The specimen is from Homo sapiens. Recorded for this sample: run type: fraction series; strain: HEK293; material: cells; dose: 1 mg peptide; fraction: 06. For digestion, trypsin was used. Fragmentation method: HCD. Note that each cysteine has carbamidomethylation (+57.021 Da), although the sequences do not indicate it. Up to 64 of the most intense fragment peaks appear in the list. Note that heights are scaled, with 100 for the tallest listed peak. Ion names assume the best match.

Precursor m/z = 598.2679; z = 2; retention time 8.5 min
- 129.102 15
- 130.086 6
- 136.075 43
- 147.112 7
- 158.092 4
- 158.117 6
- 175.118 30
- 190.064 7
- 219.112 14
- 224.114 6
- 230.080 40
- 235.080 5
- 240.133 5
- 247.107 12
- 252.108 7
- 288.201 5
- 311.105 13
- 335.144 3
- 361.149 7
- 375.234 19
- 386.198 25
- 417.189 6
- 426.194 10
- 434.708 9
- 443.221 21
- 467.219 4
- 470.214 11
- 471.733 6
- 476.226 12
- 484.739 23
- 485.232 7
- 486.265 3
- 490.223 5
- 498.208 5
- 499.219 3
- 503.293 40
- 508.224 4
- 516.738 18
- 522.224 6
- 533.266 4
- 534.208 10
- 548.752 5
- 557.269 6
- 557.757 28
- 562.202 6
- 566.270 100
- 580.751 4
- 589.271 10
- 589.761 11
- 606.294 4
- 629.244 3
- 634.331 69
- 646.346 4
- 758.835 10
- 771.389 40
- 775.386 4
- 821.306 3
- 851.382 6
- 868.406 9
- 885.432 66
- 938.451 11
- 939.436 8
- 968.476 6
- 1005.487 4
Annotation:
  175.118 y1
  288.201 y2
  375.234 y3
  503.293 y4
  634.331 y5
  771.389 y6
  386.198 y6 2+
  885.432 y7
  443.221 y7 2+
  516.738 y8 2+
  311.105 b2
  562.202 b4
  821.306 b6
  158.092 y1-NH3
  486.265 y4-NH3
  868.406 y7-NH3
  434.708 y7-NH3 2+
  968.476 y8-CH4SO
  484.739 y8-CH4SO 2+
  508.224 y8-NH3 2+
  247.107 b2-CH4SO
  361.149 b3-CH4SO
  498.208 b4-CH4SO
  629.244 b5-CH4SO
  534.208 a4
  566.270 parent-CH4SO 2+
  589.761 parent-NH3 2+
  224.114 internal NH-CO
  252.108 internal NH
  136.075 imm(Y)
ID: YM(+15.99)NHMQSLR
P(correct): 99%
Not ruled out: none close
Modifications: oxidation on M2
Calculated monoisotopic mass: 1194.5274 Da
Precursor error: -5.1 ppm
Intensity explained: 68%
Order taken from the database: none